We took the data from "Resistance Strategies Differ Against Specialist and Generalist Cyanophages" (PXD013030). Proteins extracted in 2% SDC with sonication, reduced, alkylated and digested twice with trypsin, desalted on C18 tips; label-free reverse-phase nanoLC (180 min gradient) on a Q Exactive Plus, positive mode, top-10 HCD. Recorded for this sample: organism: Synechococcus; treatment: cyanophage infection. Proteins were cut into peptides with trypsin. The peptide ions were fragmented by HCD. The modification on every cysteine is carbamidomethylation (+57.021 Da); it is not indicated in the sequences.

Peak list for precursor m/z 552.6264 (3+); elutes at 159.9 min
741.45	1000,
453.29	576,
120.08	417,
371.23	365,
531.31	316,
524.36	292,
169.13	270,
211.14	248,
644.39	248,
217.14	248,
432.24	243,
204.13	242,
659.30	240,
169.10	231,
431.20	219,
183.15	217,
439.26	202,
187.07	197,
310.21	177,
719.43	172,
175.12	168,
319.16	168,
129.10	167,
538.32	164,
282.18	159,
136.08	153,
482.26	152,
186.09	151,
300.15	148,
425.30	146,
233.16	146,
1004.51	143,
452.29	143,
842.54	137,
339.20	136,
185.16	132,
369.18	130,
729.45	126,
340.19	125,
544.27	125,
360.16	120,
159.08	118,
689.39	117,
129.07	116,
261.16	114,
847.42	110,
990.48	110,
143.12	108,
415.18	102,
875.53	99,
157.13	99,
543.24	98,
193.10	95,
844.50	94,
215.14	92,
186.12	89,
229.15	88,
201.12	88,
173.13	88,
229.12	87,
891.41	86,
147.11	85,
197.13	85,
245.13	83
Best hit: LMDAIDAGQPLVLDGK - 99%
Precursor error: -1.6 ppm | Share of listed intensity explained: 38% | Cleavages seen: 10 of 15 | Measured neutral mass: 1654.857 Da | Residues the ladder does not order: L1-M2, I5-D6, A7-Q9, P10-L11
Annotated peaks: 147.11 [y_1 +K], 204.13 [y_2 +G], 319.16 [y_3 +D], 432.24 [y_4 +L], 531.31 [y_5 +V], 741.45 [y_7 +PL], 371.23 [y_7^2], 245.13 [b_2 +LM], 360.16 [b_3 +D], 431.20 [b_4 +A], 659.30 [b_6 +ID], 129.10 [y_1-H2O], 186.12 [y_2-H2O], 217.14 [a_2], 300.15 [int DAI], 310.21 [int PLV], 339.20 [int QPL], 415.18 [int DAID], 538.32 [int PLVLD]